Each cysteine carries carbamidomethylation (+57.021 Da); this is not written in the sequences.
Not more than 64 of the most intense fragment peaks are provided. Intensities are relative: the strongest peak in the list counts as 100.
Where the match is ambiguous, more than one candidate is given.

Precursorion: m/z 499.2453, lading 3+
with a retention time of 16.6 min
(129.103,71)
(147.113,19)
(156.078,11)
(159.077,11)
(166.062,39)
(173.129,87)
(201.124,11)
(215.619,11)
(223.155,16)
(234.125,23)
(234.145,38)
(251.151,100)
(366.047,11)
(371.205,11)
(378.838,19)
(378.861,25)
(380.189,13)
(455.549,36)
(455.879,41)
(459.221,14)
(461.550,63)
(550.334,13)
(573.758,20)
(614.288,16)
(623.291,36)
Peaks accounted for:
129.103: y1-H2O
147.113: y1
223.155: a2
234.145: y2
251.151: b2
371.205: y3
380.189: y6²⁺
459.221: y8²⁺
461.550: y12³⁺
573.758: y10²⁺
614.288: y11-H2O²⁺
623.291: y11²⁺
Likeliest peptide: LHVNDASHNHHSK (0.99)
PTMs: none; Theoretical neutral mass: 1494.7076 Da; Share of listed intensity explained: 55%; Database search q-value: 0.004; Protein match: Cyclin-T2 (CCNT2, O60583); Species: Homo sapiens

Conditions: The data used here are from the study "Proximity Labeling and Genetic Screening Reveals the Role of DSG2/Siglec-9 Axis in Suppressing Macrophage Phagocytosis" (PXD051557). Origin (species): Homo sapiens. The sample: strain: A375 melanoma cell line; material: cells; extract: streptavidin enrichment of biotinylated proteins. Digestion enzyme: trypsin. Spectra were acquired by HCD fragmentation; the instrument was Q Exactive.